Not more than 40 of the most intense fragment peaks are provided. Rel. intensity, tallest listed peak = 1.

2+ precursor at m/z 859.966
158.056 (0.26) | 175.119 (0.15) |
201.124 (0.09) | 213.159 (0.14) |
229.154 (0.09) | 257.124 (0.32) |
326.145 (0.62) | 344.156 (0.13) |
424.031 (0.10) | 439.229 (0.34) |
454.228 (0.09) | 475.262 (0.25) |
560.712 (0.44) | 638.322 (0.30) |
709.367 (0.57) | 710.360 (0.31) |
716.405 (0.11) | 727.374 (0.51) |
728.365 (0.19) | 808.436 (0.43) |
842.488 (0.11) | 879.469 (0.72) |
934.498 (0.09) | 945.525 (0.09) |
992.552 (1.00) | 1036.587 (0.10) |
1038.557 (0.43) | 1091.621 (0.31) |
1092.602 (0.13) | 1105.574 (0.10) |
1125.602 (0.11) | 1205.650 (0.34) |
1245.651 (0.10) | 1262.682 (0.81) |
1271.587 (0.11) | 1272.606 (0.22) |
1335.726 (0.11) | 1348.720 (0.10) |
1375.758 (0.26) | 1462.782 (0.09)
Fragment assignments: {"175.119": "y(1)", "475.262": "y(4)", "638.322": "y(5)", "709.367": "y(6)", "808.436": "y(7)", "879.469": "y(8)", "992.552": "y(9)", "1091.621": "y(10)", "1205.650": "y(11)", "1262.682": "y(12)", "1375.758": "y(13)", "158.056": "b(1)", "257.124": "b(2)", "344.156": "b(3)", "727.374": "b(7)", "1245.651": "y(12)-17", "326.145": "b(3)-18", "439.229": "b(4)-18", "201.124": "int. SL", "213.159": "int. VL"}
Suggested sequence: (+43.01)-NVSLGNVLAVAYATQR (0.99)
Formula: C74H123N23O24; Calculated mass: 1717.9111 Da; Bond coverage: 13 of 15; Source protein: Dipeptidyl peptidase 3 (DPP3, Q9NY33); Residues: 406-421; Residues whose order the peaks leave open: A13-Q15

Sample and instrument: Derived from Homo sapiens. The sample: strain: NB4; material: cells; medium: RPMI-1640; method: label-free nanoLC-MS/MS, Q Exactive, Top10 HCD. Protease: trypsin. Fragmentation: HCD.